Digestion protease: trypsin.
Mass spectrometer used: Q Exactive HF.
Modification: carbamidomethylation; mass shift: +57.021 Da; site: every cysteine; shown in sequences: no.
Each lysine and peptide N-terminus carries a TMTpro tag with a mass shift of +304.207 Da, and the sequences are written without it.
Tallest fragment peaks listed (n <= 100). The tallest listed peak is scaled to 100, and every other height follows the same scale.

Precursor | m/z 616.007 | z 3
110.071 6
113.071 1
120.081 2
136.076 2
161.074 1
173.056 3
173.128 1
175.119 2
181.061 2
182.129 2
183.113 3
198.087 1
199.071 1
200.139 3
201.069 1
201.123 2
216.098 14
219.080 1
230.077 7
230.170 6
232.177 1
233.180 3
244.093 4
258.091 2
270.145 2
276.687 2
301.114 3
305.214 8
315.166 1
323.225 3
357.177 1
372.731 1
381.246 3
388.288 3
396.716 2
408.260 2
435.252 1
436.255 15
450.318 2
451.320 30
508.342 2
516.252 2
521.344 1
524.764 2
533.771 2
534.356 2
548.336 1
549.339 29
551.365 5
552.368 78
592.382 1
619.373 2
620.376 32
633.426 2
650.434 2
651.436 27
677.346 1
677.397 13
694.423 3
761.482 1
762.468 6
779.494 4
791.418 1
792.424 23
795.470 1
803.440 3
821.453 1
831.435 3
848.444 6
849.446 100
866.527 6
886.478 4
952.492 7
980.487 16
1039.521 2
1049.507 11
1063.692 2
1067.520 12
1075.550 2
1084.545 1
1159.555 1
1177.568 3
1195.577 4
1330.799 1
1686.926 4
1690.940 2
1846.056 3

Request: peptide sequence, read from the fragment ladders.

Given a precursor m/z of 616.007 and a charge of 3+, the neutral mass equals 1844.999 Da.

The y ladder begins at 19.018 (water plus a proton) and is read from the C-terminus:
y1 451.320: +432.302 = K(+304.21)
y2 552.368: +101.048 = T
y3 651.436: +99.068 = V
y4 779.494: +128.058 = Q
y5 866.527: +87.033 = S
From the final y ion to the whole peptide (MH+): 979.48 = an open gap

b fragments, read from the N-terminus, starting with one proton (1.007):
b1 436.255: +435.248 = M with the terminal +304.21
b2 549.339: +113.084 = L/I
b3 620.376: +71.037 = A
b4 677.397: +57.021 = G
b5 792.424: +115.027 = D
b6 849.446: +57.022 = G
b7 980.487: +131.041 = M
b8 1067.520: +87.033 = S
b9 1195.577: +128.057 = Q
Whole peptide (MH+, less water) minus the last b ion: 632.42 = an open gap

MLAGDGMSQVTK, calculated mass 1844.999 Da, is the peptide that was matched. Note that the steps do not separate L from I.

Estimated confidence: 99%
Matched peaks: b6+ = 849.446, y2+ = 552.368, b3+ = 620.376, y1+ = 451.320, b2+ = 549.339, y3+ = 651.436, b5+ = 792.424, b7+ = 980.487, b1+ = 436.255, internal SQ = 216.098, b4+ = 677.397, b8+ = 1067.520, b8-H2O+ = 1049.507, intact tag = 305.214, a7+ = 952.492, internal GDG = 230.077, y4-NH3+ = 762.468, y5+ = 866.527, internal AGD = 244.093, y4+ = 779.494, b9+ = 1195.577, b9-H2O+ = 1177.568, internal GD = 173.056, internal VT-H2O = 183.113, internal AGDG = 301.114, b6-H2O+ = 831.435, y4-H2O++ = 381.246, a1+ = 408.260, y2-H2O+ = 534.356, y3-H2O+ = 633.426, internal VT = 201.123, a8+ = 1039.521, y2++ = 276.687, a6+ = 821.453, internal MS = 219.080, internal VT-CO = 173.128, a2+ = 521.344, internal MS-H2O = 201.069, internal SQ-H2O = 198.087, internal SQV = 315.166, a3+ = 592.382, internal LAGD = 357.177, y4-H2O+ = 761.482